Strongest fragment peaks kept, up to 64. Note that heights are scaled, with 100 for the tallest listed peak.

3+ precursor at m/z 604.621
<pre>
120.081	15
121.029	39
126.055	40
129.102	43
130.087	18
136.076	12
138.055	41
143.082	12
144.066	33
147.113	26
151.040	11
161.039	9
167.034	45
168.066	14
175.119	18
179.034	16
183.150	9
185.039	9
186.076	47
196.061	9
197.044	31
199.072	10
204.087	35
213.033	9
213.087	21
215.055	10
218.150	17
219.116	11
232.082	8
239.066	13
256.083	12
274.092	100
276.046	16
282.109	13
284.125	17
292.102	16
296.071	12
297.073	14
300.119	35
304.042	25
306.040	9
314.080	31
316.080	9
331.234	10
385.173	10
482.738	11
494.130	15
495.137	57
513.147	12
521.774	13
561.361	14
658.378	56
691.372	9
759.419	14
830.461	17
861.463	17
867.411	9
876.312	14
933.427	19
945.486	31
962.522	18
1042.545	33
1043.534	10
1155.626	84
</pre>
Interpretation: LPDATPTELAK with O-linked sugar of composition HexNAc1Hex1NeuAc1 (+656.228 Da) (unlocalised) - 90%
Measured neutral mass: 1810.841 Da
Ions assigned: y_1 at 147.113 | y_2 at 218.150 | y_3 at 331.234 | y_6 at 658.378 | y_7 at 759.419 | y_8 at 830.461 | y_9 at 945.486 | y_10 at 1042.545 | y_10++ at 521.774 | y_1-H2O at 129.102 | y_1-NH3 at 130.087 | a_2 at 183.150 | oxonium HexNAc fragment at 138.055 | oxonium HexNAc fragment at 144.066 | oxonium HexNAc-2H2O at 168.066 | oxonium HexNAc-H2O at 186.076 | oxonium HexNAc at 204.087 | oxonium NeuAc-H2O at 274.092 | oxonium NeuAc at 292.102 | Y0 at 1155.626 | PD internal at 213.087 | PDA internal at 284.125 | PDAT internal at 385.173

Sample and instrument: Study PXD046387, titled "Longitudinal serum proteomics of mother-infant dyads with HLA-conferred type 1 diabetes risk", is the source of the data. The analysed material came from Homo sapiens. Sample conditions: material: serum; clinical group: HLA-conferred type 1 diabetes risk. Digestion protease: trypsin. Setup: Q Exactive HF, HCD.